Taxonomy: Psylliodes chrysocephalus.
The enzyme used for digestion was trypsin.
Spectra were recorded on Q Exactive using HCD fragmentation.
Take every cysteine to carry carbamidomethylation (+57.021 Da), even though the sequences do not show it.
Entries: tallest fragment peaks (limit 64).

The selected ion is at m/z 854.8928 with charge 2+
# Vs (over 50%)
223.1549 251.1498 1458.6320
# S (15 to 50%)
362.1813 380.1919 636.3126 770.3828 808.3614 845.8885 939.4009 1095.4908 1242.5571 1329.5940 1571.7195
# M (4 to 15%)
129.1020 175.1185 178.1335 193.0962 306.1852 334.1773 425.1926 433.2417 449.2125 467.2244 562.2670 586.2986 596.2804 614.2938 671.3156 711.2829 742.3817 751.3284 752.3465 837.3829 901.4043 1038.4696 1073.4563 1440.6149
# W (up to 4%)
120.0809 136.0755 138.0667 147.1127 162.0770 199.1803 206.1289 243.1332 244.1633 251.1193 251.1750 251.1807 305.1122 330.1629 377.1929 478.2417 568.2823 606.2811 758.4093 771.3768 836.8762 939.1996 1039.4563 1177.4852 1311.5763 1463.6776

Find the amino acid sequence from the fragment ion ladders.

Precursor: m/z 854.8928; charge: 2+; neutral mass: 1707.771 Da.

We read the y series from the C-terminus, starting from water plus a proton (19.018):
y1 175.1185: +156.1007 = R
y3 377.1929: +202.0744 = a gap that fits A + M, or D + S (order open)
y4 478.2417: +101.0488 = T
y6 636.3126: +158.0709 = a gap that fits A + S, or G + T (order open)
y8 808.3614: +172.0488 = a gap that fits D + G (order open)
y9 939.4009: +131.0395 = M
y10 1038.4696: +99.0687 = V
y11 1095.4908: +57.0212 = G
y12 1242.5571: +147.0663 = F
y13 1329.5940: +87.0369 = S
y14 1458.6320: +129.0380 = E
y15 1571.7195: +113.0875 = L/I
Last y -> MH+ (whole peptide): 137.06 = H

b ladder from the N-terminus, baseline proton = 1.007:
b2 251.1498: +250.1425 = a gap that fits H + L/I (order open)
b3 380.1919: +129.0421 = E
b4 467.2244: +87.0325 = S
b5 614.2938: +147.0694 = F
b6 671.3156: +57.0218 = G
b7 770.3828: +99.0672 = V

Together the steps give HLESFGVM<172.0488><158.0709>T<202.0744>R, with each open stretch written as its mass. L is written for L/I.

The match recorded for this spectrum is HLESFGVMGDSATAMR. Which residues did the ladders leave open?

172.0488: GD, 172.048 by calculation
158.0709: SA, 158.069 by calculation
202.0744: AM, 202.078 by calculation
Its calculated mass is 1707.771 Da, and the precursor gives 1707.771.

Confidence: very strong, 99%
Ions assigned:
- 120.0809: immonium F
- 175.1185: y(1)
- 223.1549: a(2)
- 243.1332: internal-LE
- 251.1498: b(2)
- 330.1629: internal-LES
- 362.1813: b(3)-H2O
- 377.1929: y(3)
- 380.1919: b(3)
- 449.2125: b(4)-H2O
- 467.2244: b(4)
- 478.2417: y(4)
- 586.2986: a(5)
- 596.2804: b(5)-H2O
- 614.2938: b(5)
- 636.3126: y(6)
- 671.3156: b(6)
- 770.3828: b(7)
- 808.3614: y(8)
- 845.8885: precursor-H2O^2+
- 939.4009: y(9)
- 1038.4696: y(10)
- 1095.4908: y(11)
- 1242.5571: y(12)
- 1311.5763: y(13)-H2O
- 1329.5940: y(13)
- 1440.6149: y(14)-H2O
- 1458.6320: y(14)
- 1571.7195: y(15)